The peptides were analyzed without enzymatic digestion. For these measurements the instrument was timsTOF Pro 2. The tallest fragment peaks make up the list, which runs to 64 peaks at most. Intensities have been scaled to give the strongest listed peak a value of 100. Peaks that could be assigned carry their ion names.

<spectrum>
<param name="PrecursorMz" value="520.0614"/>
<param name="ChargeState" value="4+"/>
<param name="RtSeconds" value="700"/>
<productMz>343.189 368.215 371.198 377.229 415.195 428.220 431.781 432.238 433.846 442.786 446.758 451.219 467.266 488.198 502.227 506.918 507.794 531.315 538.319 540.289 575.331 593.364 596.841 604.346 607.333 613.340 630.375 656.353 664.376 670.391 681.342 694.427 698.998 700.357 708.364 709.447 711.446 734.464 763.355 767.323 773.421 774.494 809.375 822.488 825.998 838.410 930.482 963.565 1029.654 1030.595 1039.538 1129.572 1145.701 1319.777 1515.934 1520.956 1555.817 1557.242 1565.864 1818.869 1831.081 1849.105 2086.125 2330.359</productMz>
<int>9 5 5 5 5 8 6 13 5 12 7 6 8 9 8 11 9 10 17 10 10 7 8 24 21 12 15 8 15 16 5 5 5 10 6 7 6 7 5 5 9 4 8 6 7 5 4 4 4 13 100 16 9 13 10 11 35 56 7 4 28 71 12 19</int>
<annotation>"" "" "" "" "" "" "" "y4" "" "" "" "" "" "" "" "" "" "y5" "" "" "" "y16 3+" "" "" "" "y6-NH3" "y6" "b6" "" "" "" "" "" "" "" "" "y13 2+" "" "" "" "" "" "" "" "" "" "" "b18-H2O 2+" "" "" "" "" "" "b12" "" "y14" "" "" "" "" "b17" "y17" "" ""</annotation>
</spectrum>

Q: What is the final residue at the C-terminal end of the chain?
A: Aspartate [D].

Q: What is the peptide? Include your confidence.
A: DIAKEVKKHAAKKVVKGLD
Posterior probability: 99%
Other possibilities: -

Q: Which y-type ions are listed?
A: y4, y5, y6, y13, y14, y16 and y17.

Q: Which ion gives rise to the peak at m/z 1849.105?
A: The ion observed at m/z 1849.105 is y17. It represents the last 17 residues (AKEVKKHAAKKVVKGLD), charge 1+.